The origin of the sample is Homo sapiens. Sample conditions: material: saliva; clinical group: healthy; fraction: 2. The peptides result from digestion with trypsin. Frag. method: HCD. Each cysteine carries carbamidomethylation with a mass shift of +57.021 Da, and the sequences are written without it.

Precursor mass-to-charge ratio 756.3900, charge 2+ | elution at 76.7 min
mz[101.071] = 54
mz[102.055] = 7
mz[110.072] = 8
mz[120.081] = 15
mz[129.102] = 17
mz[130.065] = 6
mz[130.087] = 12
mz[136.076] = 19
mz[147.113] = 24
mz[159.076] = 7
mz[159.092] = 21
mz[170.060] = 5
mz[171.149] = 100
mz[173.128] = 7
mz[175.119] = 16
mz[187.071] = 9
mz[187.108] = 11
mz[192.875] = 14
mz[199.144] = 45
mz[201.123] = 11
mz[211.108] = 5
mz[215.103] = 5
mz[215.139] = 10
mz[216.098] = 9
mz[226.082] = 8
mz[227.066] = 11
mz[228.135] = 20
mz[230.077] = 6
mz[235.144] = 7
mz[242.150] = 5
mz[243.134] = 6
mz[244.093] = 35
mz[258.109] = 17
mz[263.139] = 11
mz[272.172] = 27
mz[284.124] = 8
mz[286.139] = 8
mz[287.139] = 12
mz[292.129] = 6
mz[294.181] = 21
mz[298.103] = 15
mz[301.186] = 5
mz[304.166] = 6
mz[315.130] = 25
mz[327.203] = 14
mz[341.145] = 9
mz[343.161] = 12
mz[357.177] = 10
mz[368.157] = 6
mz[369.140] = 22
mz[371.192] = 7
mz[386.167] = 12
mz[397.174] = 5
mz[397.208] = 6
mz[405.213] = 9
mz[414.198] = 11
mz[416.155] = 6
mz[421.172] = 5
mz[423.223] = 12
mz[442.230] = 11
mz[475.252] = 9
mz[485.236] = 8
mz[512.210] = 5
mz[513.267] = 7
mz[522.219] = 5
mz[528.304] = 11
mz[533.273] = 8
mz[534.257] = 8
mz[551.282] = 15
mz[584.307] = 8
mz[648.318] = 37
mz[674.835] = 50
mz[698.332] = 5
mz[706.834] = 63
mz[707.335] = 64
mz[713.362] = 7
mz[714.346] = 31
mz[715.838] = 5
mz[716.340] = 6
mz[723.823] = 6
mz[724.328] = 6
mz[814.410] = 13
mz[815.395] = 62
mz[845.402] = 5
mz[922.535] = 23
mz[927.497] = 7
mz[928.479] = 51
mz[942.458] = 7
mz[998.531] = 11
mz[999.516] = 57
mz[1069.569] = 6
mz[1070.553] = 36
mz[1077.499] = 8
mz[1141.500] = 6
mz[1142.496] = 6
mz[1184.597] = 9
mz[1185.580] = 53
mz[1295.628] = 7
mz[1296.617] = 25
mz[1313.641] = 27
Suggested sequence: VVQDAALTYQQ[Deamidated]FK [very strong]
Source protein: Envoplakin (EVPL, Q92817); Protein positions: 744-756; Protein's organism: Homo sapiens; Neutral mass: 1510.765 Da; Residues the ladder does not order: none
Peak annotations: {"immonium Q": 101.071, "immonium F": 120.081, "y1-H2O": 129.102, "y1-NH3": 130.087, "immonium Y": 136.076, "y1": 147.113, "internal-DA-CO": 159.076, "a2": 171.149, "internal-DA": 187.071, "b2": 199.144, "internal-LT": 215.139, "internal-QD-CO": 216.098, "internal-VQ": 228.135, "internal-QD": 244.093, "internal-QQ[Deamidated]": 258.109, "internal-YQ": 292.129, "y2": 294.181, "internal-QDA": 315.130, "b3": 327.203, "internal-VQD": 343.161, "internal-DAAL": 371.192, "internal-QDAA": 386.167, "y3-H2O": 405.213, "internal-VQDA": 414.198, "internal-YQQ[Deamidated]": 421.172, "y3": 423.223, "b4": 442.230, "b5": 513.267, "internal-TYQQ[Deamidated]": 522.219, "y4-H2O": 533.273, "y4-NH3": 534.257, "y4": 551.282, "b6": 584.307, "y11-H2O^2": 648.318, "y5": 714.346, "y6": 815.395, "y7": 928.479, "y8": 999.516, "y9": 1070.553, "y10": 1185.580, "y11-H2O": 1295.628, "y11-NH3": 1296.617, "y11": 1313.641}